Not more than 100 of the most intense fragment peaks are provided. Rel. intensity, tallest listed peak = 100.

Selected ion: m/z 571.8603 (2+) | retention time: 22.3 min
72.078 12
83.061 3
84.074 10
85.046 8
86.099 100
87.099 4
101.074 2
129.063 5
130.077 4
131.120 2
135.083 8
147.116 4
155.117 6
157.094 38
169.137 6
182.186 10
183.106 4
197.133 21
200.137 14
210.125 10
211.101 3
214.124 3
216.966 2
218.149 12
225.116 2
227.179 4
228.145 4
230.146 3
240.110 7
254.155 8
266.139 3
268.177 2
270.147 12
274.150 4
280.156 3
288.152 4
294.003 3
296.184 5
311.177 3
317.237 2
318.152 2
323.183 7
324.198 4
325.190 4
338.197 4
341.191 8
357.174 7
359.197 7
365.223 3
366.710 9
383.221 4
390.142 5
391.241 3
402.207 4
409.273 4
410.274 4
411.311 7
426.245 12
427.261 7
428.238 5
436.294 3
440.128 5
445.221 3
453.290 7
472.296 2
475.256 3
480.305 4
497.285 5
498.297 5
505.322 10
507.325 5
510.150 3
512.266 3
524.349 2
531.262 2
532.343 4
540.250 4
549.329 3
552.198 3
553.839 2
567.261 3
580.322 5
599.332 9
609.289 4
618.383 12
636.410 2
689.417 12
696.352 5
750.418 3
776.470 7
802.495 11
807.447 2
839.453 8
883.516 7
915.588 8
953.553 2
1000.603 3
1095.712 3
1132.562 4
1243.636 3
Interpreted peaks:
147.116	y1 +K
218.149	y2 +A
618.383	y6
689.417	y7 +A
802.495	y8 +L
915.588	y9 +L
210.125	b2-H2O
211.101	b2-NH3
324.198	b3-NH3
436.294	b4-H2O
507.325	b5-H2O
101.074	a1
200.137	a2
270.147	LSS-H2O internal
288.152	LSS internal
359.197	ALSS internal
72.078	imm V
86.099	imm L/I
Best hit: QVLLALSSIAK
Confidence: 0.99
Modifications: none | Elemental formula: C52H95N13O15 | Calculated monoisotopic mass: 1141.7071 Da | Intensity explained: 36% | Protein: Sperm-associated antigen 6 isoform X1 (411495, A0A7M7R5I7) | Precursor neutral mass: 1141.706 Da | Residues the ladder does not order: Q1-V2, L6-I9

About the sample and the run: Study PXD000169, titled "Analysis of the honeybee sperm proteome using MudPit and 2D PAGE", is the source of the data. The specimen is from Apis mellifera. Sample conditions: material: sperm; time: adult male, 2-3 weeks after emergence; method: MudPIT, strong cation exchange then C18, Agilent QTOF. Protease used: trypsin.